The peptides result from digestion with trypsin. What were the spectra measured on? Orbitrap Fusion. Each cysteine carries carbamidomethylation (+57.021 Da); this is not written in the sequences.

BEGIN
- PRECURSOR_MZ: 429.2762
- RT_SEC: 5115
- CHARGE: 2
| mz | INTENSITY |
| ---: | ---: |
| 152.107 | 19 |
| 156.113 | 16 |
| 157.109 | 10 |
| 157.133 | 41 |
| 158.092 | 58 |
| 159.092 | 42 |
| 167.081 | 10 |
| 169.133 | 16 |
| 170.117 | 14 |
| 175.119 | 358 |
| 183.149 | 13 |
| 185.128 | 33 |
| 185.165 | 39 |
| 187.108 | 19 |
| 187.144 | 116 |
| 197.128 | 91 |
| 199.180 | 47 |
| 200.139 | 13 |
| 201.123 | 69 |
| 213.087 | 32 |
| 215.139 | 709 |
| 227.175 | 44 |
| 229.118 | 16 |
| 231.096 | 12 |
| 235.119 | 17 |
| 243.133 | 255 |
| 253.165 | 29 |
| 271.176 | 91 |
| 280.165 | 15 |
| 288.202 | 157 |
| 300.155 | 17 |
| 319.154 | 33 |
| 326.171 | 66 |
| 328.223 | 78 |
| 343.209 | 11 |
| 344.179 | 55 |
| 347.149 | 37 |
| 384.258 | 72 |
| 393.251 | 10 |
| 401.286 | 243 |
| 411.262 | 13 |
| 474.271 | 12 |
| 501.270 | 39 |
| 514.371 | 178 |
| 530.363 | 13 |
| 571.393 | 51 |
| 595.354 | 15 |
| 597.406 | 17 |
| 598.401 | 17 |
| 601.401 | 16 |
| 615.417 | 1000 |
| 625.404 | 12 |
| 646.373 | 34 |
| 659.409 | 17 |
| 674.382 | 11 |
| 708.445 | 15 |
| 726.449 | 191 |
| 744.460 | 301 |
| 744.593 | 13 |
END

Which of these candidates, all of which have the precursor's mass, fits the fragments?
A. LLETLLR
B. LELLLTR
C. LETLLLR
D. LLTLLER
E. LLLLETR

C.

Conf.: 99%
Fragment annotation:
y1 175.119
y2 288.202
y3 401.286
y4 514.371
y5 615.417
y6 744.460
b2 243.133
b3 344.179
y1-H2O 157.109
y1-NH3 158.092
y2-NH3 271.176
y3-NH3 384.258
y5-H2O 597.406
y6-H2O 726.449
b3-H2O 326.171
a2 215.139
int LL-CO 199.180
int ET-H2O 213.087
int LL 227.175
int ET 231.096
int TLL 328.223